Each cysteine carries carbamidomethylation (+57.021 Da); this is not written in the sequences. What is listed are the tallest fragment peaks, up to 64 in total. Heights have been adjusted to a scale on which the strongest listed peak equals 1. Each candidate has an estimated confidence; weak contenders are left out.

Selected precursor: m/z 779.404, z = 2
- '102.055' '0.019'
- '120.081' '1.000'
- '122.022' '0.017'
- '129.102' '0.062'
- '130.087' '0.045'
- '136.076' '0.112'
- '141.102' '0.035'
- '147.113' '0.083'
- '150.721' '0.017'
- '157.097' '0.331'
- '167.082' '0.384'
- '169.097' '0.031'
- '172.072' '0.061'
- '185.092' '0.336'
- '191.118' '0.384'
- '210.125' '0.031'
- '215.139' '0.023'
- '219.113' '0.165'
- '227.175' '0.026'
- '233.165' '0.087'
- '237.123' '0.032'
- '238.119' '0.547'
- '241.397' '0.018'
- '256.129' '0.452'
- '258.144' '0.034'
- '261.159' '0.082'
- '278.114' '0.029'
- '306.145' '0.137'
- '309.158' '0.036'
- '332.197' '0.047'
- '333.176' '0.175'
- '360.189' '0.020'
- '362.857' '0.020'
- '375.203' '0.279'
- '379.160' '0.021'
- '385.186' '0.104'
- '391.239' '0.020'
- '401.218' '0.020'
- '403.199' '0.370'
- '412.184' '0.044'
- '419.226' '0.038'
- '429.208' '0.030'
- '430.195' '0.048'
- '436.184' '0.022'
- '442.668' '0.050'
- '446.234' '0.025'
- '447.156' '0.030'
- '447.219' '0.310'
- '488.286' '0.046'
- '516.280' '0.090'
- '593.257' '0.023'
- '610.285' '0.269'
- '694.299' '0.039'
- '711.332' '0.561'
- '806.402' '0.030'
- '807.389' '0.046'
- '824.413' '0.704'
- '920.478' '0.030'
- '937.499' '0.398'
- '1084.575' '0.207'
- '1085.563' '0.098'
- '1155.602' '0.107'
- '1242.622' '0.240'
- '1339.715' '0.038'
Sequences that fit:
  FAPSAFILTYNGEK (confidence 0.99)
Share of listed intensity explained: 94%
Cleavages seen: 11 of 13
Protein: Protein-export membrane protein SecF (secF, A0AA87NSH6)
Location: 50-63
Order taken from the database: F1-A2, G12-E13
Matched peaks: y1 (147.11) | y3 (333.18) | y4 (447.22) | y5 (610.29) | y6 (711.33) | y7 (824.41) | y8 (937.50) | y9 (1084.58) | y10 (1155.60) | y11 (1242.62) | y12 (1339.72) | b2 (219.11) | b4 (403.20) | y1-18 (129.10) | y1-17 (130.09) | y2-18 (258.14) | y4-18 (429.21) | y4-17 (430.20) | y5-17 (593.26) | y6-17 (694.30) | y7-18 (806.40) | y7-17 (807.39) | y8-17 (920.48) | b4-18 (385.19) | a2 (191.12) | a4 (375.20) | internal AP-28 (141.10) | internal PS-28 (157.10) | internal PS-18 (167.08) | internal AP (169.10) | internal NG (172.07) | internal PS (185.09) | internal LT (215.14) | internal IL (227.18) | internal FI-28 (233.17) | internal APS-18 (238.12) | internal APS (256.13) | internal FI (261.16) | internal YN (278.11) | internal SAF (306.15) | internal AFI (332.20) | internal TYN (379.16) | internal SAFI (419.23) | internal TYNG (436.18) | internal PSAFI (516.28) | Imm-E (102.06) | Imm-F (120.08) | Imm-Y (136.08)

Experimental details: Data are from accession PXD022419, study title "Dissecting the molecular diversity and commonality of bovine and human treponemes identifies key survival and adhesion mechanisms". Recorded for this sample: material: cell pellet. Cleaved with trypsin. Spectra were acquired on Q Exactive.